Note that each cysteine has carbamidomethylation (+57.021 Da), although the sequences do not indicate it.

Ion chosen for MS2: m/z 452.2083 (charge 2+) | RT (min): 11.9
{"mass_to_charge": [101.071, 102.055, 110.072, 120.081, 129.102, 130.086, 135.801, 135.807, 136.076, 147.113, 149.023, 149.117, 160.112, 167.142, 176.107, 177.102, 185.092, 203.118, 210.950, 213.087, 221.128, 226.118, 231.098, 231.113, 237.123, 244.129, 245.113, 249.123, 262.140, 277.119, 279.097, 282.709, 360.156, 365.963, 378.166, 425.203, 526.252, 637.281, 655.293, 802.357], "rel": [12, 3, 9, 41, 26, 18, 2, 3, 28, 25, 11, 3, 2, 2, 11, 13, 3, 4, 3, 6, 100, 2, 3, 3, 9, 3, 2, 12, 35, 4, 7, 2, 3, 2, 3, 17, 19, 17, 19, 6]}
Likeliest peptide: TFETYDK
Estimated probability: 99%
Modifications: none
Elemental formula: C41H58N8O15
Theoretical neutral mass: 902.4022 Da
Share of listed intensity explained: 81%
Bonds covered: 6 of 6
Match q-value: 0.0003
Precursor neutral mass: 902.402 Da
Residues the ladder does not order: none
Ion assignments:
147.113: y(1)
262.140: y(2)
425.203: y(3)
526.252: y(4)
655.293: y(5)
802.357: y(6)
249.123: b(2)
378.166: b(3)
129.102: y(1)-H2O
130.086: y(1)-NH3
244.129: y(2)-H2O
245.113: y(2)-NH3
637.281: y(5)-H2O
231.113: b(2)-H2O
360.156: b(3)-H2O
221.128: a(2)
213.087: internal ET-H2O
231.098: internal ET
277.119: internal FE
279.097: internal YD
102.055: immonium E
120.081: immonium F
136.076: immonium Y

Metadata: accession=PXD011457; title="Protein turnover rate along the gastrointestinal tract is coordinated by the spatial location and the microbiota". The sample material stems from Mus musculus. The proteins had been digested by trypsin. Fragmentation used: HCD.